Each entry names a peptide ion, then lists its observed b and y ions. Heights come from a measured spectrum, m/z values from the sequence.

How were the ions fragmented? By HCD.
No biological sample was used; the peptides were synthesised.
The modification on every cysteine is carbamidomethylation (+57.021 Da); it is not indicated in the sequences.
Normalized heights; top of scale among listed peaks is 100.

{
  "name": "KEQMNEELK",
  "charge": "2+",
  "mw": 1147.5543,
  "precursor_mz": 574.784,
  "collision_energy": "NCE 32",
  "peak_mz": [147.113, 258.145, 260.197, 386.203, 389.239, 632.325, 760.329, 1002.456, 1020.467],
  "ab": [100, 16, 36, 23, 8, 15, 18, 29, 26],
  "label": ["y1", "b2", "y2", "b3", "y3", "y5", "b6", "b8", "y8"]
}

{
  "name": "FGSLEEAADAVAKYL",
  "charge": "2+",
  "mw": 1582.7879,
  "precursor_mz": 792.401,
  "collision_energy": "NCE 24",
  "peak_mz": [132.102, 205.097, 292.129, 295.165, 405.213, 423.260, 494.297, 534.256, 590.298, 593.366, 645.322, 663.298, 664.403, 690.356, 726.854, 734.336, 779.430, 805.373, 850.467, 920.400, 921.504, 991.437, 1050.547, 1090.505, 1161.542, 1179.589, 1289.637, 1292.673],
  "ab": [20, 13, 25, 100, 10, 65, 88, 21, 64, 23, 23, 17, 22, 11, 62, 21, 26, 20, 50, 12, 35, 20, 51, 47, 47, 37, 26, 12],
  "label": ["y1", "b2", "b3", "y2", "b4", "y3", "y4", "b5", "y11^2", "y5", "b13^2", "b6", "y6", "y13^2", "b14^2", "b7", "y7", "b8", "y8", "b9", "y9", "b10", "y10", "b11", "b12", "y11", "b13", "y12"]
}

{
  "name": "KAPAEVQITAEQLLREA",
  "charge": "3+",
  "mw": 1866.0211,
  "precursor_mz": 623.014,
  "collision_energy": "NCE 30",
  "peak_mz": [200.139, 219.098, 249.140, 298.674, 301.187, 362.703, 365.216, 368.229, 375.199, 419.245, 429.738, 465.256, 469.769, 488.283, 497.272, 505.287, 515.780, 569.809, 572.322, 596.340, 601.367, 633.838, 690.380, 724.399, 729.425, 824.973, 834.452, 837.483, 858.468, 889.494, 929.505, 938.531, 1009.568, 1030.553, 1138.610, 1143.637, 1266.669],
  "ab": [16, 5, 1, 11, 3, 30, 5, 4, 78, 13, 4, 2, 39, 100, 45, 8, 5, 16, 2, 44, 69, 14, 8, 97, 74, 34, 2, 46, 68, 14, 67, 19, 14, 55, 11, 13, 4],
  "label": ["b2", "y2", "b5^2", "b6^2", "y5^2", "b7^2", "y6^2", "b4", "y3", "b8^2", "y7^2", "y8^2", "b9^2", "y4", "b5", "b10^2", "y9^2", "b11^2", "y10^2", "b6", "y5", "b12^2", "b13^2", "b7", "y6", "b15^2", "y15^2", "b8", "y7", "b16^2", "y8", "b9", "b10", "y9", "b11", "y10", "b12"]
}

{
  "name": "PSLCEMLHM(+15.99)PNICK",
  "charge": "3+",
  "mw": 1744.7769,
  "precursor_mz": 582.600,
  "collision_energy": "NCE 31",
  "peak_mz": [147.113, 185.092, 298.176, 307.143, 316.165, 420.228, 458.207, 458.212, 484.720, 514.754, 534.270, 558.238, 580.275, 587.249, 631.323, 644.796, 663.786, 718.290, 720.328, 724.811, 778.359, 781.353, 824.869, 831.374, 915.418, 968.433, 1028.502, 1115.468, 1159.542, 1288.585],
  "ab": [32, 42, 9, 60, 3, 11, 26, 26, 39, 5, 3, 22, 7, 16, 100, 10, 26, 17, 9, 47, 28, 41, 70, 17, 23, 6, 8, 5, 6, 2],
  "label": ["y1", "b2", "b3", "y2", "y5^2", "y3", "b4", "y7^2", "b8^2", "y8^2", "y4", "b9^2", "y9^2", "b5", "y5", "y10^2", "b11^2", "b6", "b12^2", "y11^2", "y6", "y12^2", "y13^2", "b7", "y7", "b8", "y8", "b9", "y9", "y10"]
}

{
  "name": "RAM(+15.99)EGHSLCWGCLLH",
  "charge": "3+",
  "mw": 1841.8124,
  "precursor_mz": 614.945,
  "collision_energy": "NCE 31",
  "peak_mz": [156.077, 269.161, 349.656, 375.181, 382.245, 393.172, 449.714, 473.207, 504.223, 529.729, 542.276, 561.245, 599.297, 622.769, 641.795, 651.279, 670.305, 698.304, 731.295, 785.376, 787.837, 844.379, 898.420, 945.407, 1058.491, 1145.523, 1301.551],
  "ab": [100, 16, 32, 2, 4, 46, 10, 4, 6, 27, 4, 11, 24, 7, 1, 16, 5, 14, 38, 24, 18, 6, 8, 26, 13, 7, 1],
  "label": ["y1", "y2", "b6^2", "b3", "y3", "b7^2", "b8^2", "y7^2", "b4", "b9^2", "y4", "b5", "y5", "b10^2", "y10^2", "b11^2", "y11^2", "b6", "b12^2", "y6", "b13^2", "b14^2", "b8", "y7", "y8", "y9", "b11"]
}

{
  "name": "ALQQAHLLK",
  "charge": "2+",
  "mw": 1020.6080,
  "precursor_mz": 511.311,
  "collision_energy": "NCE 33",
  "peak_mz": [147.113, 185.128, 260.197, 313.187, 373.281, 441.246, 475.793, 510.340, 581.377, 649.342, 709.436, 762.426, 837.494, 875.510],
  "ab": [100, 55, 37, 15, 22, 8, 18, 37, 42, 11, 60, 20, 69, 16],
  "label": ["y1", "b2", "y2", "b3", "y3", "b4", "y8^2", "y4", "y5", "b6", "y6", "b7", "y7", "b8"]
}

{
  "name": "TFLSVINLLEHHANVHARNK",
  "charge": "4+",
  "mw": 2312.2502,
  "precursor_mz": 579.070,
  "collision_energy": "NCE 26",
  "peak_mz": [147.113, 242.145, 249.123, 261.156, 313.180, 362.207, 449.239, 455.254, 523.784, 551.629, 589.324, 592.313, 609.328, 622.347, 651.357, 656.835, 661.392, 689.052, 713.377, 738.075, 738.404, 769.919, 826.940, 883.482, 976.532],
  "ab": [3, 2, 36, 5, 2, 6, 2, 1, 2, 6, 17, 4, 2, 14, 55, 4, 4, 100, 8, 4, 9, 6, 11, 8, 3],
  "label": ["y1", "y6^3", "b2", "y2", "y5^2", "b3", "b4", "y8^2", "y9^2", "y14^3", "y15^3", "y10^2", "b16^3", "y16^3", "y17^3", "y11^2", "b6", "y18^3", "y12^2", "y19^3", "b13^2", "y13^2", "y14^2", "y15^2", "y17^2"]
}

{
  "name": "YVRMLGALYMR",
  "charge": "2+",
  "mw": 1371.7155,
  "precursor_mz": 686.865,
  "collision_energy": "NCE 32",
  "peak_mz": [175.119, 263.139, 306.159, 327.176, 419.240, 555.799, 710.365, 791.423, 823.449, 904.507, 954.490, 1067.571],
  "ab": [100, 8, 8, 25, 10, 12, 39, 11, 33, 39, 53, 39],
  "label": ["y1", "b2", "y2", "y5^2", "b3", "y9^2", "y6", "b7", "y7", "b8", "y8", "b9"]
}

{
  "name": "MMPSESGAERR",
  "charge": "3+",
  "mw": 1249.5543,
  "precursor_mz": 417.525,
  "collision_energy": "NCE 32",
  "peak_mz": [166.114, 175.119, 263.088, 294.664, 331.220, 338.180, 402.702, 446.218, 494.744, 560.264, 588.321, 675.353, 804.396, 891.428],
  "ab": [2, 12, 4, 1, 7, 12, 7, 39, 100, 9, 1, 3, 2, 3],
  "label": ["y2^2", "y1", "b2", "y5^2", "y2", "y6^2", "y7^2", "y8^2", "y9^2", "y10^2", "y5", "y6", "y7", "y8"]
}

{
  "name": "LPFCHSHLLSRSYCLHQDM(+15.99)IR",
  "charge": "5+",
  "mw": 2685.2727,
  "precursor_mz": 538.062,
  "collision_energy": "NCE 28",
  "peak_mz": [175.119, 211.144, 288.203, 310.160, 339.666, 408.195, 435.238, 496.742, 518.243, 550.265, 565.608, 603.303, 648.989, 678.000, 678.324, 723.686, 751.354, 777.030, 879.914],
  "ab": [61, 53, 25, 13, 12, 24, 24, 13, 21, 42, 23, 87, 32, 36, 100, 55, 63, 70, 28],
  "label": ["y1", "b2", "y2", "y7^3", "y5^2", "y6^2", "y3", "b8^2", "b4", "y4", "y13^3", "y14^3", "y15^3", "y16^3", "y5", "y17^3", "b18^3", "y18^3", "b14^2"]
}

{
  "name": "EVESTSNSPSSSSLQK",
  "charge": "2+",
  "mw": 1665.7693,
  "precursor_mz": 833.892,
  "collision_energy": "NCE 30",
  "peak_mz": [147.113, 229.118, 275.171, 445.193, 475.287, 562.320, 633.273, 649.352, 736.384, 920.468, 1034.511, 1121.543, 1222.591],
  "ab": [21, 46, 28, 35, 22, 24, 12, 28, 21, 15, 100, 41, 95],
  "label": ["y1", "b2", "y2", "b4", "y4", "y5", "b6", "y6", "y7", "y9", "y10", "y11", "y12"]
}

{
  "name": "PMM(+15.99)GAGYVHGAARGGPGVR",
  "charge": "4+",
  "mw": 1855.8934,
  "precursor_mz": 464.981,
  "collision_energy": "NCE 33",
  "peak_mz": [175.119, 229.101, 345.525, 378.548, 420.744, 449.254, 451.909, 475.588, 494.596, 517.784, 543.607, 567.318, 587.287, 648.850, 677.360, 712.879, 724.279, 741.390],
  "ab": [35, 14, 45, 7, 9, 86, 11, 7, 11, 100, 9, 29, 14, 16, 53, 16, 9, 67],
  "label": ["y1", "b2", "y11^3", "y12^3", "y9^2", "y10^2", "y14^3", "y15^3", "y16^3", "y11^2", "y17^3", "y12^2", "y18^3", "y13^2", "y14^2", "y15^2", "b7", "y16^2"]
}